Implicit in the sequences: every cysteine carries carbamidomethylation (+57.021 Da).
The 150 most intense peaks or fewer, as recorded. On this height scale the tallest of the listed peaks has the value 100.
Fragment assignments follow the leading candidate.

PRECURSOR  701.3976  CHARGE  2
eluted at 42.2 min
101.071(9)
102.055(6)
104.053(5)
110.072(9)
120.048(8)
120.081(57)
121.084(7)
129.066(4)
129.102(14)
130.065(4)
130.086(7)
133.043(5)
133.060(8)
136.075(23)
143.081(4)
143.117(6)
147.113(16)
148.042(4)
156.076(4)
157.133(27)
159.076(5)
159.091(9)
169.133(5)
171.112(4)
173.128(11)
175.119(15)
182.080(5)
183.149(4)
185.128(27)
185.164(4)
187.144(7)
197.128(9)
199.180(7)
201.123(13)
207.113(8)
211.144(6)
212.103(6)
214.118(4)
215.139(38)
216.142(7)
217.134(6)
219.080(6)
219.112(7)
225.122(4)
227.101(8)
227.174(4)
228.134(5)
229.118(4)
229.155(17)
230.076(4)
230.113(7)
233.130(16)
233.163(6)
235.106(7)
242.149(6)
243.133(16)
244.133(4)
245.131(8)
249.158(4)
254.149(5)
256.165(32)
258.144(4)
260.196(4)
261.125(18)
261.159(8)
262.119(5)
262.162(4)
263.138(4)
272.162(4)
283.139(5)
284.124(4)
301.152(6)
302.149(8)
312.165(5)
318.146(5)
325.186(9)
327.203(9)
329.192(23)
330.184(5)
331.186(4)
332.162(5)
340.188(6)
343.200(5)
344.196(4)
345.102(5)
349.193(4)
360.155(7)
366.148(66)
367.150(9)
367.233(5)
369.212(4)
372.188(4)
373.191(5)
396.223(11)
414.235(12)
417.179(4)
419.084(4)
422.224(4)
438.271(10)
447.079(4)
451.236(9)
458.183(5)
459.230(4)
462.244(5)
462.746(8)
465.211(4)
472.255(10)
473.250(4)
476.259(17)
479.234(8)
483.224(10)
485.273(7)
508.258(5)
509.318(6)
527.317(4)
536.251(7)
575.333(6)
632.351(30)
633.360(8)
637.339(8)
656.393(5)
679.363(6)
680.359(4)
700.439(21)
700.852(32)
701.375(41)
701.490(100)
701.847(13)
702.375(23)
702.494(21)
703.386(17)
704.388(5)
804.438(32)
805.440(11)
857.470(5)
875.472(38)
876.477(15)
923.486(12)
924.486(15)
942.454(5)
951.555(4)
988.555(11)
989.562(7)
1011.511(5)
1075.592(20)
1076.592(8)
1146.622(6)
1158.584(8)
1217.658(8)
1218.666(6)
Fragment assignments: 175.12 = y1 +R | 329.19 = y3 +PG | 476.26 = y4 +F | 575.33 = y5 +V | 632.35 = y6 +G | 804.44 = y8 +TA | 875.47 = y9 +A | 988.56 = y10 +L | 1075.59 = y11 +S | 1146.62 = y12 +A | 1217.66 = y13 +A | 185.13 = b2 +AI | 256.17 = b3 +A | 327.20 = b4 +A | 414.24 = b5 +S | 527.32 = b6 +L | 312.17 = y3-NH3 | 459.23 = y4-NH3 | 857.47 = y9-H2O | 396.22 = b5-H2O | 157.13 = a2 | 212.10 = internal-AAS-H2O | 228.13 = internal-AGV | 230.11 = internal-AAS | 254.15 = internal-ASL-H2O | 272.16 = internal-ASL | 301.15 = internal-ATAG | 302.15 = internal-FPG | 343.20 = internal-IAAS | 344.20 = internal-VFP | 120.08 = immonium F | 121.08 = immonium F iso1 | 633.36 = y6 iso1 | 805.44 = y8 iso1 | 876.48 = y9 iso1 | 989.56 = y10 iso1 | 1076.59 = y11 iso1 | 1218.67 = y13 iso1
Best candidate: AIAASLATAGVFPGR 0.99
Mods: none; Calculated monoisotopic mass: 1400.7776 Da; Matched intensity: 32%; Cleavages seen: 11 of 14; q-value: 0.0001; Observed mass: 1400.781 Da; Order not shown by the fragments: A1-I2, T8-A9, P13-G14

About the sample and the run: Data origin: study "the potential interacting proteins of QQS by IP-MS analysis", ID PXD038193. The sample originates from Arabidopsis thaliana. Sample conditions: material: anthers; time: flower stage 12-15; genotype: QQS overexpression (35S:QQS-Flag); extract: anti-FLAG immunoprecipitation. Digestion protease: trypsin. Instrument: LTQ, HCD.